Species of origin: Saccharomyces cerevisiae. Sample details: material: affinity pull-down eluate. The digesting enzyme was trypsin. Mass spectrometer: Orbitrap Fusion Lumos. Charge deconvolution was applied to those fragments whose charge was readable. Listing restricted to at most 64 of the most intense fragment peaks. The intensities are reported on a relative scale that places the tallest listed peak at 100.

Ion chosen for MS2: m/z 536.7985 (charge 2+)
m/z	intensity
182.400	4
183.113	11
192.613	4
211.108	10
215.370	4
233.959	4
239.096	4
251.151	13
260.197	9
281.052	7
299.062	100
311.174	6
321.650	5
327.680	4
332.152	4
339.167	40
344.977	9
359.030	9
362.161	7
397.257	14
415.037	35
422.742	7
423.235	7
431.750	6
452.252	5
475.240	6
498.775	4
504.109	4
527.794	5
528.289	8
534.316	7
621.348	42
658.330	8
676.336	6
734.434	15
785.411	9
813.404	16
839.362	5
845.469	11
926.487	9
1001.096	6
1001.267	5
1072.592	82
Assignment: (-17.03)-QVQISHHLK (99%)
Mods: cyclisation to pyroglutamate on the N-terminus | Monoisotopic mass: 1071.5825 Da | Mass error: -0.1 ppm | Bonds covered: 7 of 8 | Source protein: Nucleoporin NUP49/NSP49 (NUP49, Q02199) | Protein positions: 287-295 | Taxon: Saccharomyces cerevisiae | Observed mass: 1071.582 Da | Residues the ladder does not order: Q1-V2
Peak annotations: 260.197 -> y2; 397.257 -> y3; 534.316 -> y4; 621.348 -> y5; 311.174 -> y5^2+; 734.434 -> y6; 431.750 -> y7^2+; 211.108 -> b2; 339.167 -> b3; 452.252 -> b4; 676.336 -> b6; 813.404 -> b7; 926.487 -> b8; 845.469 -> y7-NH3; 422.742 -> y7-H2O^2+; 423.235 -> y7-NH3^2+; 658.330 -> b6-H2O; 183.113 -> a2; 785.411 -> a7; 527.794 -> parent-H2O^2+; 528.289 -> parent-NH3^2+; 1072.592 -> parent; 251.151 -> internal HL; 362.161 -> internal SHH; 475.240 -> internal ISHH